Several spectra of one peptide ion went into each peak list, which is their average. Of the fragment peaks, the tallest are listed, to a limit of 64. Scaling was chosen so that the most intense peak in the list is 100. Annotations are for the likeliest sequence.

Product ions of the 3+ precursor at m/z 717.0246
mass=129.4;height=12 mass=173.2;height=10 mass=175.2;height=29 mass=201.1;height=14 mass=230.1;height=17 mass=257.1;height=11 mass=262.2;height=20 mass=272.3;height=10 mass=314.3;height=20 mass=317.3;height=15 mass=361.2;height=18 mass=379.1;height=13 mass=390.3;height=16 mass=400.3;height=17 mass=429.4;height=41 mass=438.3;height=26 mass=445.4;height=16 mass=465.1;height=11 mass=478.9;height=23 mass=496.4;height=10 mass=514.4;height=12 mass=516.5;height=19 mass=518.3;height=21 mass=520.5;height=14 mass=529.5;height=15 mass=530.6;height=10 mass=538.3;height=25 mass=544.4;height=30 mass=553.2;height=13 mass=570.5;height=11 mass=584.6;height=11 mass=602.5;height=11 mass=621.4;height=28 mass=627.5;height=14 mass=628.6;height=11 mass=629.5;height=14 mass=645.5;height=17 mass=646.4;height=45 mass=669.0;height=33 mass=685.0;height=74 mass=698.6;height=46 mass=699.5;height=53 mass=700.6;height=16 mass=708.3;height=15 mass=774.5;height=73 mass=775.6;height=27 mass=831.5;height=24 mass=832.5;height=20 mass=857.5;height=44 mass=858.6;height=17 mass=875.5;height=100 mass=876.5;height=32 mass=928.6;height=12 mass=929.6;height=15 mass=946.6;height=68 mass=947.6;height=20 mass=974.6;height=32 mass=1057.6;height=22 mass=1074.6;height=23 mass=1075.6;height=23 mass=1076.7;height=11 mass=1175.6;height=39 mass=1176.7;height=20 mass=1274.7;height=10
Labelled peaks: 175.2 -> y1, 262.2 -> y2, 390.3 -> y3, 438.3 -> b9(2+) or y7(2+), 445.4 -> b5, 478.9 -> b10-H2O(2+), 518.3 -> y4, 529.5 -> b11-H2O(2+), 544.4 -> b6, 602.5 -> b12(2+), 627.5 -> b7-H2O, 645.5 -> b7, 646.4 -> y5, 774.5 -> y6 or b8, 857.5 -> b9-H2O or y7-H2O, 875.5 -> y7 or b9, 928.6 -> y8-H2O, 929.6 -> y8-NH3, 946.6 -> y8, 947.6 -> y8 M+1, 974.6 -> b10, 1057.6 -> b11-H2O or y9-NH3, 1074.6 -> y9, 1075.6 -> b11, 1076.7 -> b11 M+1, 1175.6 -> y10, 1176.7 -> y10 M+1, 1274.7 -> y11 or b13
Peptide candidates:
- RGGSSVTETVTQATQQQQSR (99%)
Mods: none
Formula: C84H145N31O35
Share of listed intensity explained: 52%
Bonds covered: 11 of 19
Order not fixed by the main ion series: R1-S5, E8-V10, A13-Q15

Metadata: The sample was taken from Zea mays. Peptides were fragmented with HCD. Expect fragment mass errors of up to 0.5 m/z.